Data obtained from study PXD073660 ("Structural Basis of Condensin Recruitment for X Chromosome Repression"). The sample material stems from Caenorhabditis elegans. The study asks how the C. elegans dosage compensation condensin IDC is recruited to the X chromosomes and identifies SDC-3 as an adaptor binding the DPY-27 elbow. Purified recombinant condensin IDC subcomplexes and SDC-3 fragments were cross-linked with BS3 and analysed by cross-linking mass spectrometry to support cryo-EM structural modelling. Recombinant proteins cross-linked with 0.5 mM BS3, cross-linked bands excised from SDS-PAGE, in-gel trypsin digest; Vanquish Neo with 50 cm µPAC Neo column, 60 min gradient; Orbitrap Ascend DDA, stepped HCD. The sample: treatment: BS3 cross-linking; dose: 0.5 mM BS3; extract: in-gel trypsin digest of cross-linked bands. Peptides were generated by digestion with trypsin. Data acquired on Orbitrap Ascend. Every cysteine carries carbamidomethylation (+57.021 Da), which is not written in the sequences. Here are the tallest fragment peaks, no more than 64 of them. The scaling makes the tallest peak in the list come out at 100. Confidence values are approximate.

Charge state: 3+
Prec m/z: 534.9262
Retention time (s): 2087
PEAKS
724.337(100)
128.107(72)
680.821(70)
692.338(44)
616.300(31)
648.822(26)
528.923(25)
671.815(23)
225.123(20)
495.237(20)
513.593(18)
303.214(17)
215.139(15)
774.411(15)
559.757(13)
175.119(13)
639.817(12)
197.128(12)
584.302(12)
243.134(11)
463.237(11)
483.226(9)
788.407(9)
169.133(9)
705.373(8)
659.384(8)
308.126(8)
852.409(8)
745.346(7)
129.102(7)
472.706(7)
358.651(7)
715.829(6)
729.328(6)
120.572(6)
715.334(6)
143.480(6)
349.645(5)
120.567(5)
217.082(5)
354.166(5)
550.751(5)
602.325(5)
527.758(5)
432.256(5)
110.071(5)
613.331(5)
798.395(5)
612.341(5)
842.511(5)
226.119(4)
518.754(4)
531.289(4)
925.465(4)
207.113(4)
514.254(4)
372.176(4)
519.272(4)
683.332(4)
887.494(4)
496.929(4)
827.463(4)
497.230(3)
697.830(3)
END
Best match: (ac)-LSELEHM(ox)CLEKR (confidence 0.85)
Modified residues: acetylation on the N-terminus and oxidation on M7; Formula: C66H111N19O23S2; Theoretical neutral mass: 1601.7542 Da; Error: +1.6 ppm; Matched intensity: 77%; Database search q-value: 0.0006; Protein: Chromosome condensation protein dpy-27 (dpy-27, P48996); Position in protein: 953-964; Neutral mass: 1601.757 Da
Marked peaks: y11++ at 724.337 | a1+ at 128.107 | y10++ at 680.821 | y11-CH4SO++ at 692.338 | y9++ at 616.300 | y10-CH4SO++ at 648.822 | p-H2O+++ at 528.923 | y10-H2O++ at 671.815 | b2-H2O+ at 225.123 | y7++ at 495.237 | p-CH4SO+++ at 513.593 | y2+ at 303.214 | a2+ at 215.139 | y8++ at 559.757 | y1+ at 175.119 | y9-CH4SO++ at 584.302 | b2+ at 243.134 | y7-CH4SO++ at 463.237 | y11+++ at 483.226 | y6-CH4SO+ at 788.407 | y5+ at 705.373 | y6+ at 852.409 | y11-NH3++ at 715.829 | y11-H2O++ at 715.334 | SE internal at 217.082 | b3-H2O+ at 354.166 | y8-H2O++ at 550.751 | y8-CH4SO++ at 527.758 | y3+ at 432.256 | imm H at 110.071 | y7-CH4SO+ at 925.465 | b3+ at 372.176